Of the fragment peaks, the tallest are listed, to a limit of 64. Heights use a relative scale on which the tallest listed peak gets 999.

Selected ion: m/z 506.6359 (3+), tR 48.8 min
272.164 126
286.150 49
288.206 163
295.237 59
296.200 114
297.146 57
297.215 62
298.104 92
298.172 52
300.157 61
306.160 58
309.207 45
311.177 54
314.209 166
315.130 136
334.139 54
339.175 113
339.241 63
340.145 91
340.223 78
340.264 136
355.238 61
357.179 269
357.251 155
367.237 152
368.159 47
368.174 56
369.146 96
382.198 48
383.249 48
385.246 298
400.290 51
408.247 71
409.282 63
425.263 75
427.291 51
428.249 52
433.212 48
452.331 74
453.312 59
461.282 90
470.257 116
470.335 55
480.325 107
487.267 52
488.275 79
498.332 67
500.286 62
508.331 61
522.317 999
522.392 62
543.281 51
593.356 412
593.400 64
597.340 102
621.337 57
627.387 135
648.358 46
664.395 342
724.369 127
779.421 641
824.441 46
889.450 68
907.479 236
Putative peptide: ASILLLQDAAPHLR
Probability correct: 99%
Elemental formula: C68H116N20O19; Calculated monoisotopic mass: 1516.8726 Da; Error: +8.8 ppm; Intensity explained: 64%; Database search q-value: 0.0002; Protein: Predicted protein (LOC123399934, F2E2V8); Protein's organism: Hordeum vulgare; Measured neutral mass: 1516.886 Da
Ion assignments: 522.317 y4; 779.421 y7; 593.356 y5; 664.395 y6; 385.246 b4; 357.179 internal LQD; 907.479 y8; 314.209 internal SIL; 288.206 y2; 357.251 a4; 367.237 b4-H2O; 315.130 internal QDA; 340.264 internal ILL; 272.164 b3; 296.200 internal SIL-H2O; 480.325 b5-H2O; 425.263 y3; 498.332 b5; 593.400 b6-H2O; 355.238 internal LLQ; 306.160 internal APH; 470.335 a5; 427.291 internal SILL

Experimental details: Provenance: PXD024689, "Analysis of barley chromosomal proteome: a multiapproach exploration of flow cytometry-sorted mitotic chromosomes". Sample from Hordeum vulgare. Cleaved with trypsin. Acquisition instrument: maXis.